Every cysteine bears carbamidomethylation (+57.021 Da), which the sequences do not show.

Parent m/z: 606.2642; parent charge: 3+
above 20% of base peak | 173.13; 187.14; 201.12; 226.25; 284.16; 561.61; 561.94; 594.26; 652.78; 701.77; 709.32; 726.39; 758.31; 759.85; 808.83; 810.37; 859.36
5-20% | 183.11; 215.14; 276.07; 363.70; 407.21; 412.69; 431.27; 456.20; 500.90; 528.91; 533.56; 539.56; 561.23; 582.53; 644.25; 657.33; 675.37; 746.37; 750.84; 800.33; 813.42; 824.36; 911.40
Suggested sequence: VTTLDCSESPS(ph)EAGRK
Conf.: 99%
Formula: C69H118N21O32PS
Theoretical neutral mass: 1815.7710 Da
Error: -0.1 ppm
Intensity explained: 80%
Cleavages seen: 8 of 15
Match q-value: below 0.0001
Residues whose order the peaks leave open: C6-E8, P10-E12, A13-K16
Ions assigned: {"431.27": "y4", "824.36": "y7 +PS(ph)E", "412.69": "y7(2+)", "911.40": "y8 +S", "456.20": "y8(2+)", "644.25": "y11(2+) +CSE", "701.77": "y12(2+) +D", "758.31": "y13(2+) +L", "808.83": "y14(2+) +T", "539.56": "y14(3+)", "859.36": "y15(2+) +T", "201.12": "b2 +VT", "726.39": "y7-H3PO4", "363.70": "y7-H3PO4(2+)", "813.42": "y8-H3PO4", "407.21": "y8-H3PO4(2+)", "652.78": "y12-H3PO4(2+)", "709.32": "y13-H3PO4(2+)", "759.85": "y14-H3PO4(2+)", "810.37": "y15-H3PO4(2+)", "183.11": "b2-H2O", "284.16": "b3-H2O", "173.13": "a2", "187.14": "int(TL-CO)", "215.14": "int(TL)", "276.07": "int(DC)"}

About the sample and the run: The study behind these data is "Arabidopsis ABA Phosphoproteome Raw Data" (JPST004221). Origin (species): Arabidopsis thaliana. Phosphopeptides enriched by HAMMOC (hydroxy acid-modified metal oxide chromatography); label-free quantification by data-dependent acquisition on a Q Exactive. The sample: strain: Col-0; genotype: wild type; material: shoot; treatment: abscisic acid (ABA); dose: 50 µM; time: 90 min; extract: phosphopeptide enrichment (HAMMOC). Protease: trypsin. For these measurements the instrument was Q Exactive and fragmentation was done by HCD.